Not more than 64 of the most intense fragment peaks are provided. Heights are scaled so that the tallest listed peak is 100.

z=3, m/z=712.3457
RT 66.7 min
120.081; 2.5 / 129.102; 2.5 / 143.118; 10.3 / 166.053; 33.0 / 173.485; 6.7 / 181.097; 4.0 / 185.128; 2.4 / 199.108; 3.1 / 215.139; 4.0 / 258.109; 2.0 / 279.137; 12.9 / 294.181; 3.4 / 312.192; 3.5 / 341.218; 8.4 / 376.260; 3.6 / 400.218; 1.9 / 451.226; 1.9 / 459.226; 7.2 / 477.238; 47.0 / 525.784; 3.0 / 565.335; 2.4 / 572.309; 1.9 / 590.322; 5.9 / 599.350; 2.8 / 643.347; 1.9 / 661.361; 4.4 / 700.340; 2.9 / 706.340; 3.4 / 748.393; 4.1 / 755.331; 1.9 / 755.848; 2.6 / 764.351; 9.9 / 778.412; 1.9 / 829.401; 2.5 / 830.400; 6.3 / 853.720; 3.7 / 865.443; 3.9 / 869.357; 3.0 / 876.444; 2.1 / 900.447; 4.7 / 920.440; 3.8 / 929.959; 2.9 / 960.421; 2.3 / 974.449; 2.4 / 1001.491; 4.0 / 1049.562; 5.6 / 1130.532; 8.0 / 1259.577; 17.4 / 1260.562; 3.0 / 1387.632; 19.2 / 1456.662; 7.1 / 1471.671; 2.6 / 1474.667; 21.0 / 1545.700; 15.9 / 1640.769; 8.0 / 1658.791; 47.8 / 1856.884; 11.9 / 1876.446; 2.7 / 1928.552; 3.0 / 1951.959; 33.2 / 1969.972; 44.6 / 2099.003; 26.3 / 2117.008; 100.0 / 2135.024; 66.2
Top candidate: GLDGSAAKEATEEQSALPTLM(ox)
How sure: almost certain
Close rivals: none
PTMs: oxidation on M21
Precursor mass error: +2.5 ppm
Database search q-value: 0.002
From protein: Serine/threonine-protein kinase tousled-like 2 (TLK2, Q86UE8)
Protein's organism: Homo sapiens
Observed mass: 2134.015 Da
Residues the ladder does not order: G1-E9, P18-T19
Peak identities: {"a2": 143.118, "y1": 166.053, "int. PT-H2O": 181.097, "int. AL": 185.128, "int. PT": 199.108, "y2-CH4SO": 215.139, "int. EQ": 258.109, "y2": 279.137, "int. LPT-H2O": 294.181, "int. LPT": 312.192, "int. AAKE": 400.218, "y4-H2O": 459.226, "y4": 477.238, "y5-H2O": 572.309, "y5": 590.322, "y6-H2O": 643.347, "y6": 661.361, "p-H2O(3+)": 706.340, "y7": 748.393, "b16-H2O(2+)": 764.351, "b9": 829.401, "y8": 876.444, "b10": 900.447, "b19-NH3(2+)": 920.440, "y19-NH3(2+)": 974.449, "b11": 1001.491, "b12": 1130.532, "b13": 1259.577, "b14": 1387.632, "b15-H2O": 1456.662, "b15": 1474.667, "b16": 1545.700, "b17-H2O": 1640.769, "b17": 1658.791, "b19": 1856.884, "b20-H2O": 1951.959, "b20": 1969.972, "p": 2135.024}

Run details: The sample analysed here came from Homo sapiens. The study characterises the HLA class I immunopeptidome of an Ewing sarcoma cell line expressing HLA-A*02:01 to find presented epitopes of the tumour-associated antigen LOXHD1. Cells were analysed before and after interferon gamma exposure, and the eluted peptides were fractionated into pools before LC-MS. Experimental condition: run type: fraction series; strain: SK-N-MC expressing HLA-A*02:01; material: cells; health: Ewing sarcoma; treatment: untreated; extract: HLA class I peptides (bb7.2 immunoprecipitation); fraction: 4. No protease was added before measurement. Run on Orbitrap Fusion.